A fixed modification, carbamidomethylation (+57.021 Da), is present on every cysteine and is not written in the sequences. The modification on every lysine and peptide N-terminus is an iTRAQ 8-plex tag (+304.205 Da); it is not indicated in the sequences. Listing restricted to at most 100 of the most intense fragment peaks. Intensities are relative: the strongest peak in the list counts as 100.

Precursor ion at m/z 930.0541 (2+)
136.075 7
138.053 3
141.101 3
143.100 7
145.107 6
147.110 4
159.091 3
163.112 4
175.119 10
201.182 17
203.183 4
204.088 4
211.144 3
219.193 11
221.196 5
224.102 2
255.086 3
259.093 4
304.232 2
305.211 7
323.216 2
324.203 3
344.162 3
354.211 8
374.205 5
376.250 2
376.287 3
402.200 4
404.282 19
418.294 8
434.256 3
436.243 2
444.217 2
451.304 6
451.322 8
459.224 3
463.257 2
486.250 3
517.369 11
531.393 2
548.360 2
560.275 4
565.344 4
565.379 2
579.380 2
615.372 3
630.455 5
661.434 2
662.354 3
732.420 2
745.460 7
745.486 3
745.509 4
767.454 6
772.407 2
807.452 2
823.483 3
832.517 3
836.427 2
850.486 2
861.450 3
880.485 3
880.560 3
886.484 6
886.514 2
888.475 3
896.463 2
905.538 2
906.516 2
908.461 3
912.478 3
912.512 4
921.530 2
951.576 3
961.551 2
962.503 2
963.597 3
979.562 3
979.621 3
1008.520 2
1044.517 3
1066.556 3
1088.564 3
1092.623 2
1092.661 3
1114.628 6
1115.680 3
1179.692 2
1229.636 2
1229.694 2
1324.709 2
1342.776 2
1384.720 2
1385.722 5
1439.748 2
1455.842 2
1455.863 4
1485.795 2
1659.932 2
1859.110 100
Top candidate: VLLDSFISTQK, probability 99%
PTMs: only the fixed ones
Precursor error: -4.8 ppm
Matched intensity: 39%
Bond coverage: 10 of 10
Measured neutral mass: 1858.094 Da
Residues the ladder does not order: none
Fragment matches: 376.29 a1, 404.28 b1, 451.32 y1, 517.37 b2, 579.38 y2, 630.46 b3, 745.49 b4, 767.45 y4, 832.52 b5, 921.53 prec-NH3^2, 961.55 b6-H2O, 979.56 b6, 1092.66 b7, 1114.63 y7, 1179.69 b8, 1342.78 y9, 1455.84 y10, 1859.11 prec

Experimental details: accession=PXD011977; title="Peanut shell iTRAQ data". Taxonomy: Arachis hypogaea. Recorded for this sample: run type: fraction series; material: shell; extract: high-pH reversed-phase peptide fraction; itraq channels: mixed treatment conditions. The digest was prepared with trypsin. Data were collected on TripleTOF 5600.